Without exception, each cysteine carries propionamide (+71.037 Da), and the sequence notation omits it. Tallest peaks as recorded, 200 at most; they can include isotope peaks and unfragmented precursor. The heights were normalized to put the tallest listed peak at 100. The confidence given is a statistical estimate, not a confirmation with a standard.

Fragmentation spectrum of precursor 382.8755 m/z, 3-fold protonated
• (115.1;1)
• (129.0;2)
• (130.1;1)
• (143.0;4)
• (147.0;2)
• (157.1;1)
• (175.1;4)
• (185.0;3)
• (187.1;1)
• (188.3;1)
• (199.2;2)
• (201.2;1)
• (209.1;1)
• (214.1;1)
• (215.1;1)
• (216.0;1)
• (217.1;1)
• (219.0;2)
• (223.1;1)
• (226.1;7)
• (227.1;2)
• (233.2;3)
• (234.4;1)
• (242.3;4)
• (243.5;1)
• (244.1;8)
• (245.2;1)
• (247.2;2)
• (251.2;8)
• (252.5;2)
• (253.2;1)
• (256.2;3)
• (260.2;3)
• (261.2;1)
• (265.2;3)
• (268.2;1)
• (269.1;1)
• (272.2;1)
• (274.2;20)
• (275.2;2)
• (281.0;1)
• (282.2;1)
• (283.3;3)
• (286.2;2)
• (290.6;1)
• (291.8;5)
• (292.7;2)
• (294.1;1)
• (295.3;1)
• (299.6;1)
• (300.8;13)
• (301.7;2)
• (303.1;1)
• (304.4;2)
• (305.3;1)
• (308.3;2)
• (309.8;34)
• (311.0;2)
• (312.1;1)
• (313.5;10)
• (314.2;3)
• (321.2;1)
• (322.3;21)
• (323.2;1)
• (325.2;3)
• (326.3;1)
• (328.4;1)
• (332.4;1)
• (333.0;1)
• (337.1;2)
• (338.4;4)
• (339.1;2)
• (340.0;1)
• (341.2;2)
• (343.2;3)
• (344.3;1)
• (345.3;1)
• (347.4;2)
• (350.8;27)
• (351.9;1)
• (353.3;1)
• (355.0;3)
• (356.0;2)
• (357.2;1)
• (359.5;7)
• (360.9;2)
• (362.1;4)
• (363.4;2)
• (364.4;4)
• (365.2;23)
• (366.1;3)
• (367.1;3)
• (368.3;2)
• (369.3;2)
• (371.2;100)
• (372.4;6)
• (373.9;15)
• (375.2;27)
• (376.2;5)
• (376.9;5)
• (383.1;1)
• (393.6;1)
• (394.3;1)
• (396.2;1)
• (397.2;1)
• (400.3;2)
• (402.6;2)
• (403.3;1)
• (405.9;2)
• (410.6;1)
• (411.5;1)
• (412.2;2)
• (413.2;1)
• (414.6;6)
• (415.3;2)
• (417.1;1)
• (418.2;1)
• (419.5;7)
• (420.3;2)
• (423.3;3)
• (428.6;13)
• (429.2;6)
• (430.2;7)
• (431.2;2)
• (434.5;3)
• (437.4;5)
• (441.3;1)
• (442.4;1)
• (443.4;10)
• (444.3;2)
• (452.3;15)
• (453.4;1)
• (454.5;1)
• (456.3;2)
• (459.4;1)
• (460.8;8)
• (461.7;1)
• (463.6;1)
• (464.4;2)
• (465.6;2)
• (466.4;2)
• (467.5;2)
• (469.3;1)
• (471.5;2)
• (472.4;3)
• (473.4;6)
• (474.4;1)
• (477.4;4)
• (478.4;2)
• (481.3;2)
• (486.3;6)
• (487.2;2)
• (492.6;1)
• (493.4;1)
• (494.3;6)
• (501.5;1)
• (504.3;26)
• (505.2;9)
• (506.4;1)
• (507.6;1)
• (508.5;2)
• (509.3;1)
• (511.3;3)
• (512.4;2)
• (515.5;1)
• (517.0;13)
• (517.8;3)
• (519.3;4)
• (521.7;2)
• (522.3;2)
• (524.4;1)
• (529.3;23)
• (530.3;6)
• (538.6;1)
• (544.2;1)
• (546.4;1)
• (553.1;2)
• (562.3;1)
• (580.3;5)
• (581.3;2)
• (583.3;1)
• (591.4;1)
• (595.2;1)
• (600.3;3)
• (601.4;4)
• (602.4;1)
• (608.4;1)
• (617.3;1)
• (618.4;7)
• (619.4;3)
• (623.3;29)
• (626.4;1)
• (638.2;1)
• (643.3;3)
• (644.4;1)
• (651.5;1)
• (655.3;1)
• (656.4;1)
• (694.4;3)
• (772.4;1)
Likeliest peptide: DKVSVNETVR
Chance of being right: 0.99
Mods: none; Elemental formula: C47H83N15O18; Mass error: +0.5 ppm; Share of listed intensity explained: 32%; Backbone bonds with an ion: 8 of 9; Order not shown by the fragments: D1-K2
Peak identities: 175.1 -> y1, 226.1 -> b2-18, 244.1 -> b2, 274.2 -> y2, 300.8 -> y5-18^2+, 309.8 -> y5^2+, 322.3 -> b6^2+, 343.2 -> b3, 375.2 -> y3, 376.2 -> y3 iso1, 430.2 -> b4, 431.2 -> b4 iso1, 443.4 -> y8-18^2+, 452.3 -> y8^2+, 486.3 -> y4-18, 487.2 -> y4-18 iso1, 504.3 -> y4, 505.2 -> y4 iso1, 529.3 -> b5, 530.3 -> b5 iso1, 618.4 -> y5, 619.4 -> y5 iso1, 643.3 -> b6, 644.4 -> b6 iso1

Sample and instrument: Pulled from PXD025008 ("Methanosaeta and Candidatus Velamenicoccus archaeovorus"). Experimental condition: run type: fraction series; organism: Methanosaeta and Candidatus Velamenicoccus archaeovorus (enrichment culture); material: cells; medium: methanogenic medium with limonene as carbon source; extract: 10 000 S pellet (10kS cells); fraction: gel slice 10. Digestion of the proteins employed trypsin. Fragmentation was carried out by CID, with LTQ Orbitrap Velos as the instrument. Fragment masses are of low resolution, good to about 0.5 m/z.